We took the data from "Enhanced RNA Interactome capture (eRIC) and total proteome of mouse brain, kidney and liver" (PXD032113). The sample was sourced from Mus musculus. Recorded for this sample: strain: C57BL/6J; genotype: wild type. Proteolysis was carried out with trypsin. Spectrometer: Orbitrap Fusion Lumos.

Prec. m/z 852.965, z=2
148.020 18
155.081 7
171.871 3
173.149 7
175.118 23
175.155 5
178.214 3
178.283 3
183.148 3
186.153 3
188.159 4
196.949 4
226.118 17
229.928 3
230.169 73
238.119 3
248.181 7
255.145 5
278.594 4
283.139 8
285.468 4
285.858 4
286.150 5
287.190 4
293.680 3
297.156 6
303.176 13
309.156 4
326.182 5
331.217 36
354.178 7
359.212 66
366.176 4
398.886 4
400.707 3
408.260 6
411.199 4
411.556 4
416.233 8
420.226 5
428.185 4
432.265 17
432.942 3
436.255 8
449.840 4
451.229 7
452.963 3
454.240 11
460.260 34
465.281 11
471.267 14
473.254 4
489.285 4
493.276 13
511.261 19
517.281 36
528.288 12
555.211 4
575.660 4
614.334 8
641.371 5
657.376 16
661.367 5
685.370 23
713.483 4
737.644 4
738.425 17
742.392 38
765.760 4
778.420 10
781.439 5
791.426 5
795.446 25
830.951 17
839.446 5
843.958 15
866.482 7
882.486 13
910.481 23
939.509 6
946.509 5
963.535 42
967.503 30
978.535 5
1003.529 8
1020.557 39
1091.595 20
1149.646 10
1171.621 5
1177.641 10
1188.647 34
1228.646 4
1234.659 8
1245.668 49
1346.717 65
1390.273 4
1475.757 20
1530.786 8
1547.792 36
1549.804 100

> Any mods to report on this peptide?
Reportable modification: yes; a TMT 6/10/11-plex tag on the N-terminus.

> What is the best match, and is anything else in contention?
[+229.1629]-ETGPAGPAGPIGPAGAR
Assignment confidence: very strong

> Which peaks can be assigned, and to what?
  155.081 internal-GP
  175.118 y1
  226.118 internal-GPA
  230.169 intact tag
  283.139 internal-GPAG
  286.150 y3-17
  297.156 internal-AGPA
  303.176 y3
  331.217 a1
  359.212 b1
  432.265 a2
  436.255 internal-PAGPI
  451.229 internal-PAGPAG
  454.240 y5-17
  460.260 b2
  471.267 y5
  489.285 a3
  493.276 internal-PAGPIG
  511.261 y6-17
  517.281 b3
  528.288 y6
  614.334 b4
  641.371 y7
  657.376 a5
  685.370 b5
  738.425 y8
  742.392 b6
  778.420 y9-17
  795.446 y9
  839.446 b7
  843.958 parent-18^2+
  866.482 y10
  882.486 a8
  910.481 b8
  939.509 a9
  946.509 y11-17
  963.535 y11
  967.503 b9
  1003.529 y12-17
  1020.557 y12
  1091.595 y13
  1149.646 a11
  1171.621 y14-17
  1177.641 b11
  1188.647 y14
  1228.646 y15-17
  1234.659 b12
  1245.668 y15
  1346.717 y16